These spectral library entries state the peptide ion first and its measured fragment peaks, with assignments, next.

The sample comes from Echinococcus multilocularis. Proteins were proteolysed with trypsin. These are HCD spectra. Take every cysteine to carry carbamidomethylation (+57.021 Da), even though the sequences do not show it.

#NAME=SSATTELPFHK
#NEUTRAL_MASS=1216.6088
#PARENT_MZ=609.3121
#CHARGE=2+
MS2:
84.045=25 imm E-H2O
84.081=60 imm K-NH3
86.097=71 imm L/I
101.071=24
102.055=21 imm E
110.072=100 imm H
120.081=24 imm F
129.066=20
129.102=78 y1-H2O
130.086=32 y1-NH3
136.076=49
147.077=33 a2
147.113=45 y1
156.076=19
157.061=53 b2-H2O
173.092=17 int(AT)
175.072=34 b2
175.120=39
183.076=14
185.093=18
200.139=17
201.123=13
215.138=13
228.098=66 b3-H2O
238.118=21
246.107=13 b3
266.162=27 y2-H2O
272.172=16
284.171=45 y2
290.146=13
302.642=18
355.069=26
382.184=22
528.294=100 y4
600.300=13
641.382=29 y5
770.420=23 y6
816.425=18
871.467=33 y7
972.521=23 y8
//
Assignment confidence: very high

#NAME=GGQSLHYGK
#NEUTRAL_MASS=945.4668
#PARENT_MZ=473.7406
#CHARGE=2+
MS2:
70.066=16
72.082=31
84.045=20 imm Q-NH3
84.081=30 imm K-NH3
86.097=100 imm L/I
87.056=14 a2
101.072=34 imm Q
102.055=26
104.053=8
110.072=24 imm H
115.051=17 b2
120.081=30
129.066=9
129.102=32 y1-H2O
130.086=14 y1-NH3
132.077=8
136.075=9 imm Y
147.113=24 y1
173.129=11
175.119=15
183.113=9
197.129=26
199.181=14
201.124=12
204.135=15 y2
215.139=24
216.098=9
216.195=32
217.081=7
217.137=11
302.644=16
338.180=8 int(SLH)
354.165=8
362.203=21
367.197=21 y3
504.254=10 y4
555.308=7
704.376=11 y6
719.366=17
833.405=8
//
Assignment confidence: very high